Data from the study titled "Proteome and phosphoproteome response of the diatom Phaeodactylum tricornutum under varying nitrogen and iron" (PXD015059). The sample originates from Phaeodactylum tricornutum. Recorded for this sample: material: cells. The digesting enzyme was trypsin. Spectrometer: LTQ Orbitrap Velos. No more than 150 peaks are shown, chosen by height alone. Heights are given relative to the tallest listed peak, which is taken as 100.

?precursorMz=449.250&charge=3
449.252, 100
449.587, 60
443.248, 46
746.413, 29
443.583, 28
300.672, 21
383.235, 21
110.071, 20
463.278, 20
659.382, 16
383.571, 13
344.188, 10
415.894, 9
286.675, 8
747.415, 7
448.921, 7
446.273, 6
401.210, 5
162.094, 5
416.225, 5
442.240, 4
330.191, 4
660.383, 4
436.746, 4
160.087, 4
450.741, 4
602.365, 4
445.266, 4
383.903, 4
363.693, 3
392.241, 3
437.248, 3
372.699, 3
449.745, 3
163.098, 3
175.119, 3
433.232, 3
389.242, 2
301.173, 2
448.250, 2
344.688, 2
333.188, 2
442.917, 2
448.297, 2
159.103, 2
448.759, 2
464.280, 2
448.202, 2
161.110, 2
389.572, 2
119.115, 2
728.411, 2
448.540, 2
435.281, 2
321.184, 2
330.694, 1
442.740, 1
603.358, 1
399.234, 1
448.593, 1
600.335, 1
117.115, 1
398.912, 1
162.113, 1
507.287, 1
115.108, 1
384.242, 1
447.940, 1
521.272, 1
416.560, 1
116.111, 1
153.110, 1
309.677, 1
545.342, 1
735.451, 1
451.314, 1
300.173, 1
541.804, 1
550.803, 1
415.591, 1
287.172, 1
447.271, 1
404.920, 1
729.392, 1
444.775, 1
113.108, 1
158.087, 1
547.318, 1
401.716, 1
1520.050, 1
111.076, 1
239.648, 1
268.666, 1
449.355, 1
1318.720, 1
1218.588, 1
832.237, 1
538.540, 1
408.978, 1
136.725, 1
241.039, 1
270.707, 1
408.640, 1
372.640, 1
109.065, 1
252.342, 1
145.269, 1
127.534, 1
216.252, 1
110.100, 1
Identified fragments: 175.119 [y1 +R]; 333.188 [y3 +SA]; 446.273 [y4 +L]; 545.342 [y5 +V]; 602.365 [y6 +G]; 659.382 [y7 +G]; 330.191 [y7++]; 746.413 [y8 +S]; 442.240 [y9++ +H]; 392.241 [b1 +[iTRAQ8plex]-S]; 463.278 [b2 +A]; 600.335 [b3 +H]; 300.672 [b3++]; 344.188 [b4++ +S]; 372.699 [b5++ +G]; 401.210 [b6++ +G]; 507.287 [b8++ +VL]; 550.803 [b9++ +S]; 321.184 [y7-H2O++]; 728.411 [y8-H2O]; 729.392 [y8-NH3]; 433.232 [y9-H2O++]; 445.266 [b2-H2O]; 363.693 [b5-H2O++]; 541.804 [b9-H2O++]; 435.281 [a2]; 443.248 [precursor-H2O+++]; 449.252 [precursor+++]; 110.071 [immonium H]; 113.108 [reporter]; 115.108 [reporter]; 116.111 [reporter]; 117.115 [reporter]; 119.115 [reporter]; 111.076 [immonium H M+1]; 301.173 [b3++ M+1]; 330.694 [y7++ M+1]; 344.688 [b4++ M+1]; 442.740 [y9++ M+1]; 443.583 [precursor-H2O+++ M+1]; 449.587 [precursor+++ M+1]; 464.280 [b2 M+1]; 660.383 [y7 M+1]; 747.415 [y8 M+1]
Likeliest peptide: [iTRAQ8plex]-SAHSGGVLSAR
Assignment confidence: 90%
Theoretical neutral mass: 1344.7417 Da; Matched intensity: 75%; Backbone bonds with an ion: 10 of 10; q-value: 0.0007; From protein: HTH cro/C1-type domain-containing protein (PTTT1_LOCUS18265, A0A8J9X5U1); Residues: 21-31; Precursor neutral mass: 1344.728 Da; Order not shown by the fragments: none